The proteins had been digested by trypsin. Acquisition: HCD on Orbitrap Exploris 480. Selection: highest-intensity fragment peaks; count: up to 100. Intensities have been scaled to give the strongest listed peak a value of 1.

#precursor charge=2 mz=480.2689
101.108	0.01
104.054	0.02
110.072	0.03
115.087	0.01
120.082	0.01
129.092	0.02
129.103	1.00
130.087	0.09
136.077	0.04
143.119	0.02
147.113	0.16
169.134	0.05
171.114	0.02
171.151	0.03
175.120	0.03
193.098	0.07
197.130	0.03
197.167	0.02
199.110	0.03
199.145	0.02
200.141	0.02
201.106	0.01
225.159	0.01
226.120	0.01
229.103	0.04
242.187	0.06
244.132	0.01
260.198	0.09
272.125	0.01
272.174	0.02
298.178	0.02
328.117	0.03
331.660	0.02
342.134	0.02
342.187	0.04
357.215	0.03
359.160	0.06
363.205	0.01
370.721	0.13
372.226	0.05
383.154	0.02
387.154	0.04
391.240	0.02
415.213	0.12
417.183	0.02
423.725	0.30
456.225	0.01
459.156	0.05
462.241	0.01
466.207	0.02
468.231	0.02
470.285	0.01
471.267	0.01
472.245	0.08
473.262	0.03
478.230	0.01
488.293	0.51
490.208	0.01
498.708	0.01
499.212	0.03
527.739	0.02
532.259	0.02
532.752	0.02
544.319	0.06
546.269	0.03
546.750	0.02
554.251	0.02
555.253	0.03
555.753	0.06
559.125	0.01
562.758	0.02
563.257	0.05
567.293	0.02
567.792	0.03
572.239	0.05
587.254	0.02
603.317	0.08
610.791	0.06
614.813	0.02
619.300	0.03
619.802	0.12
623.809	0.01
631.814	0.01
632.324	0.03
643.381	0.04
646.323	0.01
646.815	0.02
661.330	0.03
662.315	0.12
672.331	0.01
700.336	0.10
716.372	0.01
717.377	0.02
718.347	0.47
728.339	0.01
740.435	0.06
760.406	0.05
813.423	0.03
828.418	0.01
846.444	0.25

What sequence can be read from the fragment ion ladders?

The neutral mass calculated from the precursor m/z 480.2689 and charge 2+ is 958.523 Da.

y series read C-terminus first; origin at water plus a proton (19.018):
y1 147.113: +128.095 = K
y2 260.198: +113.085 = L/I
y3 391.240: +131.042 = M
y4 488.293: +97.053 = P
y5 603.317: +115.024 = D
y6 718.347: +115.030 = D
y7 846.444: +128.097 = K
Taking the last y ion from MH+ leaves 113.09 = L/I

Series: b; read from: N-terminus; start: a proton (1.007):
b2 242.187: +241.180 = a gap (could be K + L/I, in either order)
b3 357.215: +115.028 = D
b4 472.245: +115.030 = D
b6 700.336: +228.091 = a gap (could be M + P, or N + N, in either order)
b7 813.423: +113.087 = L/I
MH+ - H2O - last b ion: 128.10 = K

The peptide comes out as IKDDPMLK, calculated mass 958.516 Da. These steps cannot tell L from I.

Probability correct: 0.99
Marked peaks: immonium K 101.108, immonium M 104.054, y1-H2O 129.103, y1-NH3 130.087, y1 147.113, internal PM-CO 201.106, b2-NH3 225.159, internal PM 229.103, b2 242.187, internal KD 244.132, y2 260.198, internal DDP 328.117, internal PML 342.187, b3 357.215, internal KDD 359.160, y3 391.240, y7-NH3++ 415.213, y7++ 423.725, internal DDPM 459.156, y4-H2O 470.285, precursor-H2O++ 471.267, b4 472.245, y4 488.293, y5 603.317, b6 700.336, y6 718.347, b7 813.423, y7 846.444